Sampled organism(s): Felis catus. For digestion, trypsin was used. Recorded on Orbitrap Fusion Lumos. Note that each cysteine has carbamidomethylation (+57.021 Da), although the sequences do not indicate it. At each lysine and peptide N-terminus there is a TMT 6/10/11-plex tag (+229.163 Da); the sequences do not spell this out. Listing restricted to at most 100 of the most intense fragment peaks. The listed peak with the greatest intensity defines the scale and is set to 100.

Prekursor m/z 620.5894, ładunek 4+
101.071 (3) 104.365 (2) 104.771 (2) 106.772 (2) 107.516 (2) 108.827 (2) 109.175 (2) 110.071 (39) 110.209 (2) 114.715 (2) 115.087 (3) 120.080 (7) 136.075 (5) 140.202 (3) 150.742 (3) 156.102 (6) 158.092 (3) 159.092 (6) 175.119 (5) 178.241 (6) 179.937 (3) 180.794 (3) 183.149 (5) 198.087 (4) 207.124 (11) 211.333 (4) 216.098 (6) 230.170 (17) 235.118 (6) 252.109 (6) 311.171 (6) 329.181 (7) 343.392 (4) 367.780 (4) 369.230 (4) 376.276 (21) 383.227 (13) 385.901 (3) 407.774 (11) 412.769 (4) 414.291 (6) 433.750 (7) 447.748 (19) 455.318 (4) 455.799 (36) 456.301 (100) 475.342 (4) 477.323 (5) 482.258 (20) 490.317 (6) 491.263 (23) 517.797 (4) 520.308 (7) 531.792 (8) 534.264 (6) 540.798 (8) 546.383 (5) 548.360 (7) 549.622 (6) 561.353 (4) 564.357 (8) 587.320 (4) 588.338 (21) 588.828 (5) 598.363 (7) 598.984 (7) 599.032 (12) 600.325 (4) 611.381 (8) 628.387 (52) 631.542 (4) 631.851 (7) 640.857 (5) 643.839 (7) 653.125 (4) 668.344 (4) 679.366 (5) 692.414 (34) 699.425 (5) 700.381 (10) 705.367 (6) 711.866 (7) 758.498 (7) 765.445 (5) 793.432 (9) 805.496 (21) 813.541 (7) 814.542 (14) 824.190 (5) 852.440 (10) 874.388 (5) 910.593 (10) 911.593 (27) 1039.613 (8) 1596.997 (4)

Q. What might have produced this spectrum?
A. ALVDHESVISCPHLGASTK
Chance of being right: 0.99

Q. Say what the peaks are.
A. {"376.276": "y1", "477.323": "y2", "564.357": "y3", "692.414": "y5", "805.496": "y6", "1039.613": "y8", "520.308": "y8++", "600.325": "y9++", "643.839": "y10++", "700.381": "y11++", "793.432": "y13++", "414.291": "b2", "628.387": "b4", "765.445": "b5", "383.227": "b5++", "447.748": "b6++", "491.263": "b7++", "540.798": "b8++", "640.857": "b10++", "668.344": "b17+++", "482.258": "b7-H2O++", "531.792": "b8-H2O++", "588.338": "b9-H2O++", "631.851": "b10-H2O++", "711.866": "b11-H2O++", "198.087": "int. GAS-H2O", "207.124": "int. PH-CO", "216.098": "int. GAS", "235.118": "int. PH", "329.181": "int. LGAS", "110.071": "imm. H", "230.170": "whole tag"}